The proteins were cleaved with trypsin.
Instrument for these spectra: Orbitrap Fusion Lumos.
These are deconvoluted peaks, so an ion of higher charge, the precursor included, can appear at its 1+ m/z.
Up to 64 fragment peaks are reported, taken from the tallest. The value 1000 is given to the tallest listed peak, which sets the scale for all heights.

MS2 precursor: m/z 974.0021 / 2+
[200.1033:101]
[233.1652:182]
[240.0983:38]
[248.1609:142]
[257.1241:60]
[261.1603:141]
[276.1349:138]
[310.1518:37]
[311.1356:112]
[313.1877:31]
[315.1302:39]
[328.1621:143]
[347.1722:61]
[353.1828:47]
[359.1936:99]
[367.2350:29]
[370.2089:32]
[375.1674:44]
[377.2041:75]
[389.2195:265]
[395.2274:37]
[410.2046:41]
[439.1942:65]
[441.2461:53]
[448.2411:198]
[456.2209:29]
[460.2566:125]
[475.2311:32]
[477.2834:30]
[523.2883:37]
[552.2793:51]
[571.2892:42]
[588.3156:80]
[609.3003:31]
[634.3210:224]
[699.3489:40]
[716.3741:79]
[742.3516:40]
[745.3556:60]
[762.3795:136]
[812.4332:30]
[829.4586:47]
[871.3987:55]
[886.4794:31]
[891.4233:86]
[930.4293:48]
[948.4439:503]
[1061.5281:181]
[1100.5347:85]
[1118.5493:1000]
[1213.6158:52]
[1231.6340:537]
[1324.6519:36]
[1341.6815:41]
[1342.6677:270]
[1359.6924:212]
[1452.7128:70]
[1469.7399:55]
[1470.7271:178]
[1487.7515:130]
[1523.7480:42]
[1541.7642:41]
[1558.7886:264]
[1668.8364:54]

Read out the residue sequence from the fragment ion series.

Neutral precursor mass: 1945.990 Da, from m/z 974.0021 at charge 2+.

y series, read from the C-terminus, starting from water plus a proton (19.018):
y2 248.1609: +229.1431 = a gap that fits K + T (order open)
y3 377.2041: +129.0432 = E
y4 448.2411: +71.0370 = A
y5 634.3210: +186.0799 = W
y6 762.3795: +128.0585 = Q
y7 891.4233: +129.0438 = E
y8 948.4439: +57.0206 = G
y9 1061.5281: +113.0842 = L/I
y10 1118.5493: +57.0212 = G
y11 1231.6340: +113.0847 = L/I
y12 1359.6924: +128.0584 = Q
y13 1487.7515: +128.0591 = Q
y14 1558.7886: +71.0371 = A
Last y ion to MH+: 388.21 = a gap, left open

From a start of one proton (1.007), the b ions read from the N-terminal end:
b2 261.1603: +260.1530 = a gap that fits F + L/I (order open)
b3 389.2195: +128.0592 = Q
b4 460.2566: +71.0371 = A
b5 588.3156: +128.0590 = Q
b6 716.3741: +128.0585 = Q
b7 829.4586: +113.0845 = L/I
b8 886.4794: +57.0208 = G

Reading, N- to C-terminus: <gap 260.1530>QAQQLGLGEQWAE<gap 229.1431> (unresolved stretches are given as masses). Each L may be isoleucine.

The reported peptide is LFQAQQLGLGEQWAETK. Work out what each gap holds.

260.1530: LF, 260.152 by calculation
229.1431: TK, 229.143 by calculation
Whole peptide: calculated 1945.990 Da, measured 1945.990.

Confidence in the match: 99%
Fragment annotation: int. QA 200.1033 | a2+ 233.1652 | y2+ 248.1609 | int. QQ 257.1241 | b2+ 261.1603 | int. FQ 276.1349 | int. GEQ 315.1302 | int. QAQ 328.1621 | int. FQA 347.1722 | y3-H2O+ 359.1936 | int. QQL 370.2089 | y3+ 377.2041 | b3+ 389.2195 | int. AQQL 441.2461 | y4+ 448.2411 | int. QAQQ 456.2209 | b4+ 460.2566 | int. FQAQ 475.2311 | b5-NH3+ 571.2892 | b5+ 588.3156 | y5+ 634.3210 | b6-NH3+ 699.3489 | b6+ 716.3741 | y6-NH3+ 745.3556 | y6+ 762.3795 | b7-NH3+ 812.4332 | b7+ 829.4586 | b8+ 886.4794 | y7+ 891.4233 | y8-H2O+ 930.4293 | y8+ 948.4439 | y9+ 1061.5281 | y10-H2O+ 1100.5347 | y10+ 1118.5493 | y11-H2O+ 1213.6158 | y11+ 1231.6340 | y12-H2O+ 1341.6815 | y12-NH3+ 1342.6677 | y12+ 1359.6924 | y13-H2O+ 1469.7399 | y13-NH3+ 1470.7271 | y13+ 1487.7515 | y14-NH3+ 1541.7642 | y14+ 1558.7886 | y15-H2O+ 1668.8364